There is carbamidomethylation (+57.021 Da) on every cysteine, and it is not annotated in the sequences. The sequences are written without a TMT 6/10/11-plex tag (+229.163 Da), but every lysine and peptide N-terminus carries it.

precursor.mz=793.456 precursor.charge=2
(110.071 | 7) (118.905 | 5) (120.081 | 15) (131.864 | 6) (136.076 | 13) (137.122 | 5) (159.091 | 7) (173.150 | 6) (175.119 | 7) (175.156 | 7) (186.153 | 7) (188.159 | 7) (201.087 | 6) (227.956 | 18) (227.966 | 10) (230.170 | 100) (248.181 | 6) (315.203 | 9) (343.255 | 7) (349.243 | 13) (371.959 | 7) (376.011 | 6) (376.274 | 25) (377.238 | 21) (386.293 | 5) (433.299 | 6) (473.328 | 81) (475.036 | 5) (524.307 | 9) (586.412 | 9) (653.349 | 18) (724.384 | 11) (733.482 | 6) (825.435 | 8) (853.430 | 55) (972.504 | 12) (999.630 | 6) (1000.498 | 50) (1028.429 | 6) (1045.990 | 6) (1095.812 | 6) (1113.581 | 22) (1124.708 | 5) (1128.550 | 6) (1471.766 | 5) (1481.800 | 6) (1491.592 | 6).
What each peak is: 376.27 y1 +K, 473.33 y2 +P, 586.41 y3 +L, 733.48 y4 +F, 377.24 b1 +F, 524.31 b2 +F, 653.35 b3 +E, 724.38 b4 +A, 853.43 b5 +E, 1000.50 b6 +F, 1113.58 b7 +L, 349.24 a1, 825.44 a5, 972.50 a6, 201.09 int(EA), 120.08 F immonium, 230.17 intact tag
Top candidate: FFEAEFLPK (confidence 0.99)
Theoretical neutral mass: 1584.8958 Da; Share of listed intensity explained: 69%; Bond coverage: 8 of 8; Protein match: Peptidyl-prolyl cis-trans isomerase (Ppil4, Q9XYZ6); Residues whose order the peaks leave open: none

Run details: The sample was taken from Drosophila melanogaster. Enzyme: trypsin. Precursors were fragmented using HCD; instrument: Orbitrap Fusion.